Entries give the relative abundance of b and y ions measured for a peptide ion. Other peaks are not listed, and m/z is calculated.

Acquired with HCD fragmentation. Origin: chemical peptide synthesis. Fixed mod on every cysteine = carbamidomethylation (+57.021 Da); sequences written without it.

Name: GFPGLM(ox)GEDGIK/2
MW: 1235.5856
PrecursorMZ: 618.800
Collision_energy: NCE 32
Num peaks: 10
147.1128 7 y1
205.0972 2 b2
317.2183 8 y3
432.2453 4 y4
516.7551 100 y10^2
618.3093 7 y6
765.3447 6 y7
878.4288 3 y8
935.4503 10 y9
1032.5031 8 y10

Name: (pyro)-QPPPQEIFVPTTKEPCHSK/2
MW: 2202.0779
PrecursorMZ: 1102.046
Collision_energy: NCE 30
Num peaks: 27
209.0921 12 b2
234.1448 2 y2
306.1448 8 b3
371.2037 6 y3
531.2562 19 b5
592.7900 2 y10^2
628.2872 39 y5
660.2988 60 b6
757.3298 7 y6
772.4005 3 y13^2
773.3828 37 b7
836.9218 1 y14^2
885.4247 5 y7
920.4512 13 b8
949.4775 2 y16^2
986.4724 5 y8
998.0038 31 y17^2
1019.5197 4 b9
1028.9935 3 b18^2
1087.5200 3 y9
1184.5729 100 y10
1283.6412 20 y11
1430.7097 30 y12
1543.7937 8 y13
1575.8053 4 b14
1672.8363 4 y14
1897.9476 3 y16

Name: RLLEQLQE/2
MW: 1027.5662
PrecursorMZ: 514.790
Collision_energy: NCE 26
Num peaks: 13
148.0604 27 y1
270.1924 3 b2
276.1190 22 y2
320.6925 20 b5^2
377.2345 13 b6^2
383.2765 14 b3
389.2031 5 y3
441.2638 3 b7^2
512.3191 26 b4
517.2617 2 y4
640.3777 100 b5
753.4617 83 b6
881.5203 40 b7